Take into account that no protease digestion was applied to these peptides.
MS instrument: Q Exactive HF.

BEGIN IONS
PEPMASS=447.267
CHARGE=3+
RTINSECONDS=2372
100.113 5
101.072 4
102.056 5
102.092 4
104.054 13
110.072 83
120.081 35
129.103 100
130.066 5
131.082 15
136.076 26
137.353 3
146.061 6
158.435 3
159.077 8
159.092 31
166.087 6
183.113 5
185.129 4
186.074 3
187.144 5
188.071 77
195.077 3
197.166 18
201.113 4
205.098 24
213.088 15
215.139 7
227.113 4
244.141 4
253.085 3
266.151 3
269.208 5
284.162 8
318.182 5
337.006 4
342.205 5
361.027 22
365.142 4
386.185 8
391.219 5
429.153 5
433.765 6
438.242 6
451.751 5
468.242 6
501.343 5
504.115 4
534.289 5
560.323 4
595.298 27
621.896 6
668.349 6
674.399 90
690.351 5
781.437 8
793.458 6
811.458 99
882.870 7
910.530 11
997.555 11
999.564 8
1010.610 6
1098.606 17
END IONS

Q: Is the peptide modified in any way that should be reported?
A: Modifications to report: none.

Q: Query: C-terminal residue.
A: It is tryptophan (W).

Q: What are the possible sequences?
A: {"KITSVHSRIIW": 0.99}

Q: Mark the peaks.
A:
- 811.458: y6
- 674.399: y5
- 110.072: immonium H
- 159.092: immonium W
- 205.098: y1
- 1098.606: y9
- 997.555: y8
- 910.530: y7
- 318.182: y2

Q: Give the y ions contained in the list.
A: y1, y2, y5, y6, y7, y8 and y9.